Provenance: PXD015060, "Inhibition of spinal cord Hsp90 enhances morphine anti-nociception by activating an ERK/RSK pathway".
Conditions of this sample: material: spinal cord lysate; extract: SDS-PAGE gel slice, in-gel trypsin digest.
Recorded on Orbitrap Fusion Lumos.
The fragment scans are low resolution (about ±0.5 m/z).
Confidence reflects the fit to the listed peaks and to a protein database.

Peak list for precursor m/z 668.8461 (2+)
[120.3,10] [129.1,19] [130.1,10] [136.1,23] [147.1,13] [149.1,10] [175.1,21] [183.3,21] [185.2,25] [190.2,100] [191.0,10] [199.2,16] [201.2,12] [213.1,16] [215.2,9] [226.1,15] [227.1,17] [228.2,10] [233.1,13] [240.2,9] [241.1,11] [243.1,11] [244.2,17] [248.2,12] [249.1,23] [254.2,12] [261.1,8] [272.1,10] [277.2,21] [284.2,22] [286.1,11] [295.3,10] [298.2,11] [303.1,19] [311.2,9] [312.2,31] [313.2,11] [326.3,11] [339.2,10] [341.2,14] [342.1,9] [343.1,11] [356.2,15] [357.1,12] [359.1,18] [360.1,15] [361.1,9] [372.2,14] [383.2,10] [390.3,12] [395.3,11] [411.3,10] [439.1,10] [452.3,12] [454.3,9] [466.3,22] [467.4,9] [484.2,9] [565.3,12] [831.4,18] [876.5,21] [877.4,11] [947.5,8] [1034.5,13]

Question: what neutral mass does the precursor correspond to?
1335.678 Da, calculated as (m/z − 1.00728) × 2.

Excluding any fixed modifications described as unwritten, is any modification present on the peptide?
Yes; acetylation on the N-terminus and oxidation on M1.

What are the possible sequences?
* (+42.01)-M(+15.99)ISAPDVVAFTK - 99%

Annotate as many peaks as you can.
147.1	y1
248.2	y2
395.3	y3
466.3	y4
565.3	y5
876.5	y8
947.5	y9
1034.5	y10
190.2	b1
303.1	b2
129.1	y1-H2O
372.2	b3-H2O
390.3	b3 or y7²⁺
120.3	immonium F
467.4	y4+i
877.4	y8+i

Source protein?
Guanine nucleotide exchange protein SMCR8 (Smcr8, Q3UMB5), residues 1 to 12.

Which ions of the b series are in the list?
b1 and b2.